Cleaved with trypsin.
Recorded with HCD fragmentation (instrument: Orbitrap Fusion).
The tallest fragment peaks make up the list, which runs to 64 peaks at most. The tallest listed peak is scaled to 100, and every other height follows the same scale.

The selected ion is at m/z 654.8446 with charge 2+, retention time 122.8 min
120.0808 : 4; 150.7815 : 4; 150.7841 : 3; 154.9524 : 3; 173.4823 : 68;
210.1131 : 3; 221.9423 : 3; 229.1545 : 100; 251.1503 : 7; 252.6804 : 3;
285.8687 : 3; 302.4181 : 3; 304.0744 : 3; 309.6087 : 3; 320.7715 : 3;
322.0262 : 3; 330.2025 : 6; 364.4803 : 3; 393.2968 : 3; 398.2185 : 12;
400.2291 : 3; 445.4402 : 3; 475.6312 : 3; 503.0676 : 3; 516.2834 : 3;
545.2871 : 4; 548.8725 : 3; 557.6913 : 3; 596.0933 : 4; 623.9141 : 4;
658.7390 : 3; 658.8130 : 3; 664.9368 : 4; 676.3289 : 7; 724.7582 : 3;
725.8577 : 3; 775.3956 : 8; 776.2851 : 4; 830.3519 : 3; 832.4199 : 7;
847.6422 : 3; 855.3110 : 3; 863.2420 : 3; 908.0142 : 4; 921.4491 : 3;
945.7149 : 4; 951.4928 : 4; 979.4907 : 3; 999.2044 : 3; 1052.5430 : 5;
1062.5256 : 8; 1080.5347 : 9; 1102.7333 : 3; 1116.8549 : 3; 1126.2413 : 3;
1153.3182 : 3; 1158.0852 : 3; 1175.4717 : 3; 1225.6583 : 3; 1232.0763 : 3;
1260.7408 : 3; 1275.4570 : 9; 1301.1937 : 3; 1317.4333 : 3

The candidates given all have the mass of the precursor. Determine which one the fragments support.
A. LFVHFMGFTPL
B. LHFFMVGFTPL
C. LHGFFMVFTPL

LHFFMVGFTPL, listed as B. Ion matches (b and y): 6 for A, 10 for B and 6 for C.

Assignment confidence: 99%
Marked peaks:
229.1545: y2
330.2025: y3
251.1503: b2
398.2185: b3
545.2871: b4
676.3289: b5
775.3956: b6
832.4199: b7
979.4907: b8
1080.5347: b9
516.2834: y5-H2O
1062.5256: b9-H2O
951.4928: a8
1052.5430: a9
120.0808: F immonium